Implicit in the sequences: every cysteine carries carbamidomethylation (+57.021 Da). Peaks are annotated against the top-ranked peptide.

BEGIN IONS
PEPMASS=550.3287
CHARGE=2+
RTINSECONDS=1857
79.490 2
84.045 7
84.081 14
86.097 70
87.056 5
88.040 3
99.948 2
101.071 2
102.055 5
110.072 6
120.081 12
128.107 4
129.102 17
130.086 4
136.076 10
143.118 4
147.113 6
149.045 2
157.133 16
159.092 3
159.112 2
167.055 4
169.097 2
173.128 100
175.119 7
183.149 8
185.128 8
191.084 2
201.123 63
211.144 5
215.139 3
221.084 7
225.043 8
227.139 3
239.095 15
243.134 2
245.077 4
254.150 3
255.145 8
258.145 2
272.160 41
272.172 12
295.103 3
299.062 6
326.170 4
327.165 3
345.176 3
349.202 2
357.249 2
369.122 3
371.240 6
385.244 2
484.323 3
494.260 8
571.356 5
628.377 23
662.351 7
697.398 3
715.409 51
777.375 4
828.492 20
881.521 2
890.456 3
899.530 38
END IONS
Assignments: 175.119 y1, 272.172 y2, 371.240 y3, 484.323 y4, 571.356 y5, 628.377 y6, 715.409 y7, 899.530 y9, 201.123 b2, 272.160 b3, 385.244 b4, 255.145 y2-NH3, 697.398 y7-H2O, 349.202 y7-H2O 2+, 881.521 y9-H2O, 254.150 b3-H2O, 173.128 a2, 357.249 a4, 157.133 internal-IA-CO, 185.128 internal-IA, 258.145 internal-LSG, 345.176 internal-LSGS, 86.097 imm. L/I
First choice: SIALSGSLVPR (0.99)
Modified residues: none
Theoretical neutral mass: 1098.6397 Da
Matched intensity: 67%
Observed mass: 1098.643 Da
Order not shown by the fragments: S1-I2
Likely interfering peptide: IPLDPAFAEK, charge 2, m/z 550.80; its peaks: 147.113 y1, 211.144 b2, 494.260 y4, 662.351 y6, 777.375 y7, 890.456 y8

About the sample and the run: The sample analysed here came from Roseburia intestinalis L1-82. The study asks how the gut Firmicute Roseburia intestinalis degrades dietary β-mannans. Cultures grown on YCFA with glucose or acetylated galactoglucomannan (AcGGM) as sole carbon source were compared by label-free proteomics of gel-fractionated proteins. The protease here was trypsin. Acquisition details: instrument Q Exactive, fragmentation HCD.